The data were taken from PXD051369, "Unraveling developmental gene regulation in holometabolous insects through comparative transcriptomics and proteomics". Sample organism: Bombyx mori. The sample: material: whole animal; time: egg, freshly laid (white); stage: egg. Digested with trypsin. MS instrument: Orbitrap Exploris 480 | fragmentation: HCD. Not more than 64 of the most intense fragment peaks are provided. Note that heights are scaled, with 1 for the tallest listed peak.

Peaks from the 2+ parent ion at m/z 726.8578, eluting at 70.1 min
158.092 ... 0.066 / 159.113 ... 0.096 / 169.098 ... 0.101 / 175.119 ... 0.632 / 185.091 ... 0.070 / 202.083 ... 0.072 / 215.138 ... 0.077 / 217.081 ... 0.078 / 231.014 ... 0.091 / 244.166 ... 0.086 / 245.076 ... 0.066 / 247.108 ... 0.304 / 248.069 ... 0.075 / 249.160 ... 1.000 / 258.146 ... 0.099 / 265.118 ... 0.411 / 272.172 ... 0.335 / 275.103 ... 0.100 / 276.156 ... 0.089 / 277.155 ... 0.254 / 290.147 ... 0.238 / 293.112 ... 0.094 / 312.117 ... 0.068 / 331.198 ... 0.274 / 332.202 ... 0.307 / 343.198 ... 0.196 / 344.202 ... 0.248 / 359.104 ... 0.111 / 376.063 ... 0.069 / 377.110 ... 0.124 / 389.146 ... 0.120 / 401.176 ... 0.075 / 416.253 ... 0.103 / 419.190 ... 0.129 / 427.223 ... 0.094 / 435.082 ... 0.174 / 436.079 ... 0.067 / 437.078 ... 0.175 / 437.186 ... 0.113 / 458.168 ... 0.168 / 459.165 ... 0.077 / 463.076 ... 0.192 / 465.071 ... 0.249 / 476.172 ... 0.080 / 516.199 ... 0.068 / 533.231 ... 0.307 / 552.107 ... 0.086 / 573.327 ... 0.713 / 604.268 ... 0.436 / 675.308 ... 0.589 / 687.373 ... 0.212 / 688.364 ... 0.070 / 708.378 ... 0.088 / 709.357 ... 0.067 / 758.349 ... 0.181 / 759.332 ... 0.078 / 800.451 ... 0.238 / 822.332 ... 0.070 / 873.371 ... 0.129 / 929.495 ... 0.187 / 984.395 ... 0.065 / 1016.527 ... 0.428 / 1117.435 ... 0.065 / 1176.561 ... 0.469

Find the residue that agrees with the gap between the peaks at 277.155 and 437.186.
Gap of 160.031 observed, consistent with residue mass 160.031 for cysteine (C) with carbamidomethylation.

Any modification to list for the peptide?
Yes. Modification list: carbamidomethylation on C3.

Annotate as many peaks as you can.
mz,ion
276.16,y2 +EK
573.33,y5 +PSL
687.37,y6 +N
800.45,y7 +L
929.50,y8 +E
1016.53,y9 +S
1176.56,y10 +C[Carbamidomethyl]
277.16,b2 +YL
437.19,b3 +C[Carbamidomethyl]
258.15,y2-18
249.16,a2
427.22,int PSLE

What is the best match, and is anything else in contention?
YLC[Carbamidomethyl]SELNPSLEK
Assignment confidence: 99%

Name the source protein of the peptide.
DICER-2 (Dicer-2, D7UT11), residues 1514 to 1525.

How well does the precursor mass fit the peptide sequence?
Calculated m/z 726.8556 implies an error of +3.0 ppm.